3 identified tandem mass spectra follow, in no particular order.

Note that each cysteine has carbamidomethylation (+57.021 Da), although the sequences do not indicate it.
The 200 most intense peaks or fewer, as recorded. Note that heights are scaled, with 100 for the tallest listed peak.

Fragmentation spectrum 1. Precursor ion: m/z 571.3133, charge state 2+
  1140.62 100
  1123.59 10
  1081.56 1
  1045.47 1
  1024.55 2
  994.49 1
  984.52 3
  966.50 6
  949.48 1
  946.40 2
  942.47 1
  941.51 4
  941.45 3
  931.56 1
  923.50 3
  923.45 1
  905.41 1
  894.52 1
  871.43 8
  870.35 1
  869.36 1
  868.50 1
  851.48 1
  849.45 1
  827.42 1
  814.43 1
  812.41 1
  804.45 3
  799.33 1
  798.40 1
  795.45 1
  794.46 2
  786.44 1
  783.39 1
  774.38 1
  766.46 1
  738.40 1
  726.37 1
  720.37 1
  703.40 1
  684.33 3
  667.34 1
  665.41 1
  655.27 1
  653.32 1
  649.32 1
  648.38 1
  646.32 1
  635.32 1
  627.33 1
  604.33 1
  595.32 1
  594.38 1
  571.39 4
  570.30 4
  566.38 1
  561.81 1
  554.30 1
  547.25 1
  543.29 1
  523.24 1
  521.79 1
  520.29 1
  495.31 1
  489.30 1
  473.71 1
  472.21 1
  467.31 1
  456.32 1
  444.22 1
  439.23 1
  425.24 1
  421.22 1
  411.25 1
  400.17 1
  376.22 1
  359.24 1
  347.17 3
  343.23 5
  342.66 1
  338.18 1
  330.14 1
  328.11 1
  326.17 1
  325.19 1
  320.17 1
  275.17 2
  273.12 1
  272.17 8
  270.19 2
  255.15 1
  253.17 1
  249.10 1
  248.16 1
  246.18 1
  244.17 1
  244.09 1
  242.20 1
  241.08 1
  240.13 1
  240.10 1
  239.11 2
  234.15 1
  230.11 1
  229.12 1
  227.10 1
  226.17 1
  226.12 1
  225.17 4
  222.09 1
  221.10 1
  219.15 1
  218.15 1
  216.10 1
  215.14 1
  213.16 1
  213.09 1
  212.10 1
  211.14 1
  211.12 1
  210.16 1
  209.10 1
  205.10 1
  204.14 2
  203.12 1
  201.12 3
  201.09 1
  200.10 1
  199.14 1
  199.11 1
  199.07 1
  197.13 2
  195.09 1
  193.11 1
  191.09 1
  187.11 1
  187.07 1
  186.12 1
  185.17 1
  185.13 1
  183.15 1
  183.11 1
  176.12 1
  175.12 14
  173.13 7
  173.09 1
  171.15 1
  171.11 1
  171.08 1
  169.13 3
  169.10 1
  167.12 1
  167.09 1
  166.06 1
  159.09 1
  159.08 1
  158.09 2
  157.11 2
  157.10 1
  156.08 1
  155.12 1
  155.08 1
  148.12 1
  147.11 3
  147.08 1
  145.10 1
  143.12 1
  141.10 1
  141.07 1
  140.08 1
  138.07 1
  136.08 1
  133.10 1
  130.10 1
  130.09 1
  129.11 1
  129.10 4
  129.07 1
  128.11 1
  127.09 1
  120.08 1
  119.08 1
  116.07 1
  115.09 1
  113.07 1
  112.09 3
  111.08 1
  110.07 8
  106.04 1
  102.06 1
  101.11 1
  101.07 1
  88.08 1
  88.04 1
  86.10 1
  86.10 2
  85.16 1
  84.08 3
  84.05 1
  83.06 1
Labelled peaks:
- y(1) +K, 147.11
- y(2) +G, 204.14
- y(3) +A, 275.17
- y(4) +T, 376.22
- y(5) +L, 489.30
- y(6) +D, 604.33
- y(7) +V, 703.40
- y(8) +T, 804.45
- y(9) +H, 941.51
- y(10)^2 +T, 521.79
- b(2) +VT, 201.12
- b(3) +H, 338.18
- b(4) +T, 439.23
- b(6) +VD, 653.32
- y(1)-18, 129.10
- y(1)-17, 130.09
- y(2)-18, 186.12
- y(2)-17, 187.11
- y(8)-18, 786.44
- y(9)-18, 923.50
- y(10)-18, 1024.55
- b(2)-18, 183.11
- b(3)-18, 320.17
- b(4)-18, 421.22
- b(5)-18, 520.29
- b(6)-18, 635.32
- b(8)-18, 849.45
- a(2), 173.13
- immonium K-17, 84.08
- immonium L/I, 86.10
- immonium D, 88.04
- immonium K, 101.11
- immonium H, 110.07
- immonium H isotope, 111.08
- y(1) isotope, 148.12
Leading candidate: VTHTVDLTAGK (95%)

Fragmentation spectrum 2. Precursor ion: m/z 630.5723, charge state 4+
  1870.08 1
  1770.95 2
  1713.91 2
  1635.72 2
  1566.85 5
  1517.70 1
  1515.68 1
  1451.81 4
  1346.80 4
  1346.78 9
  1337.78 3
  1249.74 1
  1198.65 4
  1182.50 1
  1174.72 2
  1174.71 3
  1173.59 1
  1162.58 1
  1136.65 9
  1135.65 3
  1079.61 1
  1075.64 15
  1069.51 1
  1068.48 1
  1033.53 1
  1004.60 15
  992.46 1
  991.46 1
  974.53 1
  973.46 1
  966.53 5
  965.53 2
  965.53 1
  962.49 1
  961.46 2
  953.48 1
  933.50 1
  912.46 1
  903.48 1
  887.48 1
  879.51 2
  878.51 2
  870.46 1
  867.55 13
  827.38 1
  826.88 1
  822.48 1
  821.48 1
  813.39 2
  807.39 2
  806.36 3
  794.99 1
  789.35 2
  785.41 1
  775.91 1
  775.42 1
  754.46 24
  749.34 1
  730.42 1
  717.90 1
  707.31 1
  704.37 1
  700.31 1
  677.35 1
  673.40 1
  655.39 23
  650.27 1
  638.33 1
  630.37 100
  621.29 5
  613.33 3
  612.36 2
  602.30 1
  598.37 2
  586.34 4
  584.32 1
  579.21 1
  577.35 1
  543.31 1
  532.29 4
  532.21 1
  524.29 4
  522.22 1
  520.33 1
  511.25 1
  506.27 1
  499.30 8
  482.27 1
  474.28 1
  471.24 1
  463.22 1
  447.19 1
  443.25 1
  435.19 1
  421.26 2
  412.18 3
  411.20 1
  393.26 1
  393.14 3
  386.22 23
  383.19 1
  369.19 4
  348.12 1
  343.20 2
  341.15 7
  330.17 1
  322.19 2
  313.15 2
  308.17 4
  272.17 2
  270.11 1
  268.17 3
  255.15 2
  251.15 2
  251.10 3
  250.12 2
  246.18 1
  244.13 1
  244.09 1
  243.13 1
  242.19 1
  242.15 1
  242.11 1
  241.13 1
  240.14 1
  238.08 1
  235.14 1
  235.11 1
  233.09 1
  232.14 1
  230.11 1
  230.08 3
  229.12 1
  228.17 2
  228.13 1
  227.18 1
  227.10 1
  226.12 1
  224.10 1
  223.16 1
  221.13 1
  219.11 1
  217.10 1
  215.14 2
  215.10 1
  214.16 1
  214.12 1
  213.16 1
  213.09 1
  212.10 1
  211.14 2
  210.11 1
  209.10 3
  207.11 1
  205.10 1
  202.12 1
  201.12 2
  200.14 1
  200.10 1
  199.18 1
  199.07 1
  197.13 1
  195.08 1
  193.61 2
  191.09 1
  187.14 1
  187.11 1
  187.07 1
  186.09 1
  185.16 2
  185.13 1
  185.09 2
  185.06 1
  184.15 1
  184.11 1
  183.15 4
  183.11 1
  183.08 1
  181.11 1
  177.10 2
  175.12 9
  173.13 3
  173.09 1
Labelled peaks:
- y(1) +R, 175.12
- y(3) +PN, 386.22
- y(3)^2, 193.61
- y(4) +L, 499.30
- y(5) +V, 598.37
- y(6) +G, 655.39
- y(7) +V, 754.46
- y(8) +L, 867.55
- y(9) +H, 1004.60
- y(10) +A, 1075.64
- y(11) +V, 1174.71
- y(12) +Y, 1337.78
- y(13) +N, 1451.81
- y(14) +D, 1566.85
- y(15) +F, 1713.91
- y(16) +G, 1770.95
- b(2) +VK, 228.17
- b(3) +D, 343.20
- b(4) +Y, 506.27
- b(5) +D, 621.29
- b(6) +Q, 749.34
- b(10), 1182.50
- b(13) +YVA, 1515.68
- b(17)^2, 961.46
- y(3)-17, 369.19
- y(4)-17, 482.27
- y(13)-17^2, 717.90
- b(2)-17, 211.14
- b(14)-17, 1635.72
- int(GF-28), 177.10
- int(AH-28), 181.11
- int(PN-28), 184.11
- int(LV-28), 185.16
- int(QG), 186.09
- int(GF), 205.10
- int(AH), 209.10
- int(PN), 212.10
- int(LV), 213.16
- int(HL-28), 223.16
- int(DN), 230.08
- int(DQ), 244.09
- int(KD), 244.13
- int(HL), 251.15
- int(VAH), 308.17
- int(AHL), 322.19
- int(VAHL), 421.26
- int(YVAH), 471.24
- int(KDYD), 522.22
- int(AH) isotope, 210.11
- int(LV) isotope, 214.16
Leading candidate: VKDYDQGFDNYVAHLVGVLPNR (99%)

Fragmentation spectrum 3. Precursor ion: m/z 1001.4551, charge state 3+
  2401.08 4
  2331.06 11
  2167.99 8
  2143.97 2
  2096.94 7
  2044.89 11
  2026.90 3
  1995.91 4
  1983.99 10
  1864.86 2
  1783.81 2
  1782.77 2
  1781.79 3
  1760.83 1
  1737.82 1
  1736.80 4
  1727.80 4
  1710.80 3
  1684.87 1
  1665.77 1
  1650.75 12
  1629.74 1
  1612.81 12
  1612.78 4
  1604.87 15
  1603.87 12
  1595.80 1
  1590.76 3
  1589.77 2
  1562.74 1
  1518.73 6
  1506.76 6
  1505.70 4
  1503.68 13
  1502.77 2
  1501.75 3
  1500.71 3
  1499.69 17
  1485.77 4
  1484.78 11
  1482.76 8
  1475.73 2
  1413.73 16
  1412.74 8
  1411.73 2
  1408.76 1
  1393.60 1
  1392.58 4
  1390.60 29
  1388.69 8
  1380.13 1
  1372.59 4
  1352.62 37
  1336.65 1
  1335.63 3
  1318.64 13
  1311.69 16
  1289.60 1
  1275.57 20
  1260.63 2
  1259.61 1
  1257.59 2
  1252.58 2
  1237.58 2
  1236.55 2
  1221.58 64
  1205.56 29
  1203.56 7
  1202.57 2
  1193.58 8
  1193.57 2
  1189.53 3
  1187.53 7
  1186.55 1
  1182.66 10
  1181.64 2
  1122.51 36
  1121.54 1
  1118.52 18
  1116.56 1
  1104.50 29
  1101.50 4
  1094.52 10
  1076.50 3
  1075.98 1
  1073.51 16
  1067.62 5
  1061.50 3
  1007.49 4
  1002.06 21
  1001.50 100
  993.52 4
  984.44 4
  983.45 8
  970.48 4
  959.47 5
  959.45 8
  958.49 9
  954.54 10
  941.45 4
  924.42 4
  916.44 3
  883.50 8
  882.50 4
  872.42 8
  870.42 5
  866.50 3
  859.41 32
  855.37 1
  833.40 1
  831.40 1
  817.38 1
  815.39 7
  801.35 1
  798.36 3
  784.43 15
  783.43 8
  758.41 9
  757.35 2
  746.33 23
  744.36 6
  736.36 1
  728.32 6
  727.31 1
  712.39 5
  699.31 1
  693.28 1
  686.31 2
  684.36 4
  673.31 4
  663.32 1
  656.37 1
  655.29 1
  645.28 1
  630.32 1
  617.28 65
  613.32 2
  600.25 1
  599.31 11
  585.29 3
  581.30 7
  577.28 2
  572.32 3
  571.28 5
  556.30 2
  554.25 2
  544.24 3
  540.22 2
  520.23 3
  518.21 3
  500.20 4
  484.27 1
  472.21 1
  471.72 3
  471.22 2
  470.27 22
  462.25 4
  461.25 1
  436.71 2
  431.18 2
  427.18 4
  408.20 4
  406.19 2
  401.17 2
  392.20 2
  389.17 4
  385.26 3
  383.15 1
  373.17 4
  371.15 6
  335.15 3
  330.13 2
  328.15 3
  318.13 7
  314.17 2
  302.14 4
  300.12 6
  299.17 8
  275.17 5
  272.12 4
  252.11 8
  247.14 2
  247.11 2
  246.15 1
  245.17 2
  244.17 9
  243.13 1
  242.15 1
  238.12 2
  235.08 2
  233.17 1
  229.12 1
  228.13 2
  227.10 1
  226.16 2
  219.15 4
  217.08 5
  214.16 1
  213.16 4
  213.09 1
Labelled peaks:
- y(2) +CR, 335.15
- y(3) +A, 406.19
- y(4) +N, 520.23
- y(5) +P, 617.28
- y(6) +E, 746.33
- y(7) +L, 859.41
- y(8) +V, 958.49
- y(9) +D, 1073.51
- y(11) +SD, 1275.57
- y(12) +D, 1390.60
- y(13) +L, 1503.68
- y(14) +F, 1650.75
- y(15) +M, 1781.79
- b(2) +NH, 252.11
- b(4) +GV, 408.20
- b(6) +QH, 673.31
- b(7) +A, 744.36
- b(8) +A, 815.39
- b(9) +G, 872.42
- b(9)^2, 436.71
- b(10) +S, 959.45
- b(11) +Y, 1122.51
- b(12) +V, 1221.58
- b(13) +M, 1352.62
- b(14) +F, 1499.69
- b(15) +L, 1612.78
- b(16) +D, 1727.80
- b(19) +SDD, 2044.89
- b(20) +V, 2143.97
- y(5)-17, 600.25
- y(6)-18, 728.32
- y(12)-18, 1372.59
- b(2)-17, 235.08
- b(10)-18, 941.45
- b(10)-18^2, 471.22
- b(11)-18, 1104.50
- b(12)-18, 1203.56
- b(19)-18, 2026.90
- a(11), 1094.52
- a(12), 1193.58
- int(VL), 213.16
- int(EP), 227.10
- int(VQ), 228.13
- int(LD), 229.12
- int(LE), 243.13
- int(DDV), 330.13
- int(MFL), 392.20
- int(LDSD), 431.18
Leading candidate: NHGVQHAAGSYVMFLDSDDVLEPNACR (99%)

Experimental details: The specimen is from Streptomyces rimosus subsp. rimosus. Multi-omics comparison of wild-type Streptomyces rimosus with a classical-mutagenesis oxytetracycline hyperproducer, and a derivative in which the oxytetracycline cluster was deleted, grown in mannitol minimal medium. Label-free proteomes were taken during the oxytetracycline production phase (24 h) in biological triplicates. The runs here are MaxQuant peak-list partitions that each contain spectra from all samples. Digestion protease: trypsin. The instrument in this experiment was Q Exactive HF. These are deconvoluted peaks, so an ion of higher charge, the precursor included, can appear at its 1+ m/z.